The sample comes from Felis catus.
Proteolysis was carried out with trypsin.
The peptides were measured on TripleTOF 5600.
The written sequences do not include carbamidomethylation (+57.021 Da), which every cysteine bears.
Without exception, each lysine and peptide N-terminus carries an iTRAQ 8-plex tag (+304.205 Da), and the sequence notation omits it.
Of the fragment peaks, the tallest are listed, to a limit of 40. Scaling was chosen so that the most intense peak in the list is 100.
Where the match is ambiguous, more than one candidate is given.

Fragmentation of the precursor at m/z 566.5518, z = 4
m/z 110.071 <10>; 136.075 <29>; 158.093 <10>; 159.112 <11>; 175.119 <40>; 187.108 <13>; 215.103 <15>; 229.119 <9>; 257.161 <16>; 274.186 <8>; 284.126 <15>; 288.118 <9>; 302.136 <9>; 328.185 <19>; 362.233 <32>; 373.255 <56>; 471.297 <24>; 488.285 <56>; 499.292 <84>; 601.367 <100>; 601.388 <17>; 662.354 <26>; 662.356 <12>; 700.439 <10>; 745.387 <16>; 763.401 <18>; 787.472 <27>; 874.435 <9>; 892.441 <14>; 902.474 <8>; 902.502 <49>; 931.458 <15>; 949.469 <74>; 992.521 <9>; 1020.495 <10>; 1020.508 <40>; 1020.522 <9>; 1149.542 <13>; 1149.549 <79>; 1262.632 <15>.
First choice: GHYTEGAELVDSVLDVVR 0.99
PTMs: only the fixed ones
Precursor mass error: -0.8 ppm
Fragment ions: {"175.119": "y1 +R", "274.186": "y2 +V", "373.255": "y3 +V", "488.285": "y4 +D", "601.367": "y5 +L", "700.439": "y6 +V", "787.472": "y7 +S", "902.502": "y8 +D", "362.233": "b1 +G", "499.292": "b2 +H", "662.356": "b3 +Y", "763.401": "b4 +T", "892.441": "b5 +E", "949.469": "b6 +G", "1020.508": "b7 +A", "1149.549": "b8 +E", "1262.632": "b9 +L", "158.093": "y1-NH3", "257.161": "y2-NH3", "745.387": "b4-H2O", "874.435": "b5-H2O", "931.458": "b6-H2O", "471.297": "a2", "159.112": "int(SV-CO)", "187.108": "int(SV)", "215.103": "int(VD)", "229.119": "int(LD)", "284.126": "int(VDS-H2O)", "288.118": "int(TEG)", "302.136": "int(VDS)", "328.185": "int(LVD)", "110.071": "imm. H", "136.075": "imm. Y"}